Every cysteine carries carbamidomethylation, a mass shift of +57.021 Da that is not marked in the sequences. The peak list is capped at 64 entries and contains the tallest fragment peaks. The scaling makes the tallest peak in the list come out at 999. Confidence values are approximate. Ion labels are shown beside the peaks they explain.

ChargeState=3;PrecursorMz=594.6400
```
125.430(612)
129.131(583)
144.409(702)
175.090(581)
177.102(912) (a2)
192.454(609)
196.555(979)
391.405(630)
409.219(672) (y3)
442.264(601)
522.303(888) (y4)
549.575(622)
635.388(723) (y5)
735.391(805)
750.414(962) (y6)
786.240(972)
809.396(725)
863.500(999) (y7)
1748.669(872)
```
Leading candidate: GFGTDEQAIIDILAYR (prob. 90%)
Modified residues: none | Formula: C80H124N20O26 | Monoisotopic mass: 1780.8996 Da | Share of listed intensity explained: 36% | Observed mass: 1780.898 Da

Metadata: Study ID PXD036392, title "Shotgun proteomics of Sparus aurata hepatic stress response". The sample analysed here came from Sparus aurata. Experimental condition: material: liver; trial: overcrowding; time: 54 days. The proteins had been digested by trypsin. Instrument | Q Exactive.